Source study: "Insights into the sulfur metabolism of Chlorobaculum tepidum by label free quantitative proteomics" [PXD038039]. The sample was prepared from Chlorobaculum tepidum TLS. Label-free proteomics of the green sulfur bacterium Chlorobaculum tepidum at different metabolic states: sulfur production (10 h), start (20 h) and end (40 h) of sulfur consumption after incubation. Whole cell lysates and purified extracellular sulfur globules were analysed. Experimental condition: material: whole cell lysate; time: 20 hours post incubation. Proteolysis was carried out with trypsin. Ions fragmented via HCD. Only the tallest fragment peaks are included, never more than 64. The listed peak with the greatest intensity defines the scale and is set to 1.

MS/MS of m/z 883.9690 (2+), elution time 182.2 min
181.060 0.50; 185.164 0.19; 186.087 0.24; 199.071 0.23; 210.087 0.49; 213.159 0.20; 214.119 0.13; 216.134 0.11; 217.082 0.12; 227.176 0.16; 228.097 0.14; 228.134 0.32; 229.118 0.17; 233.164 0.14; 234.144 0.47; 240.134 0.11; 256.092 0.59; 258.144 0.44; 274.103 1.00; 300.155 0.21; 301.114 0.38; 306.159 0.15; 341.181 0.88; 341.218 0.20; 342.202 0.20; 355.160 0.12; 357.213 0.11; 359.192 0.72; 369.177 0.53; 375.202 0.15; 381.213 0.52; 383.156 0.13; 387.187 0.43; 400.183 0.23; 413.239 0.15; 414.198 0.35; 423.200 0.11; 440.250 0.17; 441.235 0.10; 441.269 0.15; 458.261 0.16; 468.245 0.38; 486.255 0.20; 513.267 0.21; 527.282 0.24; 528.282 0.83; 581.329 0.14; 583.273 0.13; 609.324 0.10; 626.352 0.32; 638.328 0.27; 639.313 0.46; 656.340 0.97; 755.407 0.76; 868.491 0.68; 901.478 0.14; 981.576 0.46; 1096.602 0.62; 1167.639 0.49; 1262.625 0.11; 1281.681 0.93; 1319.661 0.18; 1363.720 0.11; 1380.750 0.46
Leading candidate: ESGLVNADILVQFFSK
Confidence: near certain, 99%
PTMs: none
Chemical formula: C81H127N19O25
Mass error: -0.9 ppm
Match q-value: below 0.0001
Organism: Chlorobaculum tepidum
Explained peaks:
- y2, 234.144
- y3, 381.213
- y4, 528.282
- y5, 656.340
- y6, 755.407
- y7, 868.491
- y8, 981.576
- y9, 1096.602
- y10, 1167.639
- y11, 1281.681
- y12, 1380.750
- b2, 217.082
- b3, 274.103
- b4, 387.187
- b5, 486.255
- y2-H2O, 216.134
- y5-H2O, 638.328
- y5-NH3, 639.313
- y12-NH3, 1363.720
- b2-H2O, 199.071
- b3-H2O, 256.092
- b4-H2O, 369.177
- b5-H2O, 468.245
- b6-NH3, 583.273
- a4, 359.192
- a5, 458.261
- internal-LV-CO, 185.164
- internal-NA, 186.087
- internal-LV, 213.159
- internal-VN, 214.119
- internal-IL, 227.176
- internal-VQ, 228.134
- internal-DI, 229.118
- internal-SGL-H2O, 240.134
- internal-SGL, 258.144
- internal-ADI, 300.155
- internal-NAD, 301.114
- internal-LVQ, 341.218
- internal-DIL, 342.202
- internal-SGLV, 357.213
- internal-VQF, 375.202
- internal-VNAD, 400.183
- internal-ADIL, 413.239
- internal-NADI, 414.198
- internal-QFF, 423.200
- internal-DILV, 441.269